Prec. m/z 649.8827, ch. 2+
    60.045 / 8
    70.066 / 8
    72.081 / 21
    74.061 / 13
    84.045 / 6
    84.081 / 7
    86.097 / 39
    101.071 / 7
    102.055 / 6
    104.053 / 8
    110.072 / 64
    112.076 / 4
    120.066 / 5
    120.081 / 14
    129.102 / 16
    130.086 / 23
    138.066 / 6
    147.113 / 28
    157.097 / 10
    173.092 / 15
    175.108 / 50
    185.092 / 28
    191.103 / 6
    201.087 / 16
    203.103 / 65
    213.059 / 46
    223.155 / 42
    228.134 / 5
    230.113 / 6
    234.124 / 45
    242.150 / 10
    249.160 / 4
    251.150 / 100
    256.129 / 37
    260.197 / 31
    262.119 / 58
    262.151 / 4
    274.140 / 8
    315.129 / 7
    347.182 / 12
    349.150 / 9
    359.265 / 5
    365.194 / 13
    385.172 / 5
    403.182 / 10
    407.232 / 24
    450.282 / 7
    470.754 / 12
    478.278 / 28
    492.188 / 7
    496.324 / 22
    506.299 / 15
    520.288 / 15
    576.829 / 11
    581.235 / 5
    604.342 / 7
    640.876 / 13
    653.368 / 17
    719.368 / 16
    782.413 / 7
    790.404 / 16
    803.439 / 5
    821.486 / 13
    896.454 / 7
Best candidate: HLNLPIDHVIK, probability 0.99
Modified residues: none | Elemental formula: C60H99N17O15 | Monoisotopic mass: 1297.7507 Da | Backbone bonds with an ion: 7 of 10 | Precursor neutral mass: 1297.751 Da | Order not fixed by the main ion series: H1-L2, P5-D7
Ions assigned:
147.113 y1
260.197 y2
359.265 y3
496.324 y4
821.486 y7
251.150 b2
365.194 b3
478.278 b4
803.439 b7
470.754 b8 2+
520.288 b9 2+
576.829 b10 2+
129.102 y1-H2O
130.086 y1-NH3
347.182 b3-H2O
223.155 a2
450.282 a4
640.876 parent-H2O 2+
228.134 int LN
70.066 imm. P
72.081 imm. V
84.081 imm. K-NH3
86.097 imm. L/I
110.072 imm. H

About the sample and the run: Sample source (organism): Cryptococcus neoformans VNI. The sample: strain: clinical isolate 2807 (VNI); material: cytoplasmic protein extract of yeast cells; medium: minimal medium. The peptides result from digestion with trypsin. Instrument | Q Exactive HF.